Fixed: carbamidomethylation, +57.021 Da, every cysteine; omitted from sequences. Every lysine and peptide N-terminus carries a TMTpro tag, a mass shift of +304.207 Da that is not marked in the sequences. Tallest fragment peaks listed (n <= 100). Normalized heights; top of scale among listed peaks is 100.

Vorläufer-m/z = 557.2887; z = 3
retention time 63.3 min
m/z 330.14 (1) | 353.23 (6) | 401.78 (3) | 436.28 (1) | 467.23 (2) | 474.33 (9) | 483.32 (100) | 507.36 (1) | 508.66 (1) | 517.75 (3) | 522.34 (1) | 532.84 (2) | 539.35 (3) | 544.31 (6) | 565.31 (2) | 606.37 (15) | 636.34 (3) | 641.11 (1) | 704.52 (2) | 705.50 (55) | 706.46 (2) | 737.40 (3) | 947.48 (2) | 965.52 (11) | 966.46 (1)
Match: SDVVPMTAENFR [99%]
PTMs: only the fixed ones
Calculated mass: 1668.8466 Da
Precursor error: -1.4 ppm
Intensity explained: 93%
Bonds covered: 8 of 11
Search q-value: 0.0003
Protein: Peptidyl-prolyl cis-trans isomerase E (PPIE, Q9UNP9)
Protein's organism: Homo sapiens
Neutral mass: 1668.844 Da
Order taken from the database: S1-D2, N10-R12
Peak labels: y3 = 436.28, y4 = 565.31, y5 = 636.34, y6 = 737.40, y8 = 965.52, y8++ = 483.32, b2 = 507.36, b3 = 606.37, b4 = 705.50, b4++ = 353.23, b5++ = 401.78, b7++ = 517.75, y8-H2O++ = 474.33, b8-H2O++ = 544.31, b4 M+1 = 706.46, y8 M+1 = 966.46

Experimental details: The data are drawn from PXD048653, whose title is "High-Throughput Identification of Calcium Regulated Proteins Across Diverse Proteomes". Sample source (organism): Homo sapiens. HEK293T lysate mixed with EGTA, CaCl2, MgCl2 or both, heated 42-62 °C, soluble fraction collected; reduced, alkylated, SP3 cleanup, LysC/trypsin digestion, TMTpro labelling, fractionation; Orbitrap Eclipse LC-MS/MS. The peptides come from proteins digested with trypsin. MS/MS on Orbitrap Eclipse, fragmentation by CID. Fragment masses are of low resolution, good to about 0.5 m/z.